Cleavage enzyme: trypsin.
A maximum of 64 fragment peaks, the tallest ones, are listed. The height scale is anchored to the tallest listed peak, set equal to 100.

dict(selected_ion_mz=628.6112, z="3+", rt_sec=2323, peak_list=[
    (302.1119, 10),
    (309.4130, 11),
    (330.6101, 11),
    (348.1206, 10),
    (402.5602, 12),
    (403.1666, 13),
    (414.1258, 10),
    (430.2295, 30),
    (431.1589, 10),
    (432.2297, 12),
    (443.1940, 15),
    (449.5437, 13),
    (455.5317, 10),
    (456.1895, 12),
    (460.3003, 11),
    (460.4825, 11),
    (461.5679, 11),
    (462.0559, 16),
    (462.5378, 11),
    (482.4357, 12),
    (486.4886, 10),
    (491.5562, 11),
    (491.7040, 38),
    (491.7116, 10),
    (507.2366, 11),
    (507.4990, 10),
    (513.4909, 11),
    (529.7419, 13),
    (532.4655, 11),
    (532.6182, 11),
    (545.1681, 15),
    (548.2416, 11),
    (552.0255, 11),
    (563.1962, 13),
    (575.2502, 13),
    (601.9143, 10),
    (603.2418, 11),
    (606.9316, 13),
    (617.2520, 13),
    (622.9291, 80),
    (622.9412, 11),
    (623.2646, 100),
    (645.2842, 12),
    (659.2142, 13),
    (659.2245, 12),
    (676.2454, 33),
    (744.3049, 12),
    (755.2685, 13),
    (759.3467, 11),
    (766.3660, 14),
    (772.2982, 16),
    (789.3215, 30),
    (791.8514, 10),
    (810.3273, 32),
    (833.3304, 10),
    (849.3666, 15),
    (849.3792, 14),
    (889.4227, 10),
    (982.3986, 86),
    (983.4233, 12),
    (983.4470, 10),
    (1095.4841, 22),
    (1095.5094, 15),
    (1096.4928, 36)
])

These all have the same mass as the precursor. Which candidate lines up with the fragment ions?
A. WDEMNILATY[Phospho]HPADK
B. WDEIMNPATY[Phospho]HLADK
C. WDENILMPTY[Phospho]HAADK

Option: A; peptide: WDEMNILATY[Phospho]HPADK. Matching b and y ions: 13 for A, 7 for B and 6 for C.

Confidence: fairly confident, 90%
Assignments: 623.2646 -> p-NH3^3+i | 982.3986 -> y8 | 622.9291 -> p-NH3^3 | 491.7040 -> y8^2 | 676.2454 -> b5 | 810.3273 -> y6 | 430.2295 -> y4 | 789.3215 -> b6 | 1095.4841 -> y9 | 772.2982 -> b6-NH3 | 849.3666 -> y14^2 | 659.2142 -> b5-NH3 | 403.1666 -> a3 | 456.1895 -> y7^2 | 548.2416 -> y9^2 | 302.1119 -> b2 | 431.1589 -> b3 | 791.8514 -> y13^2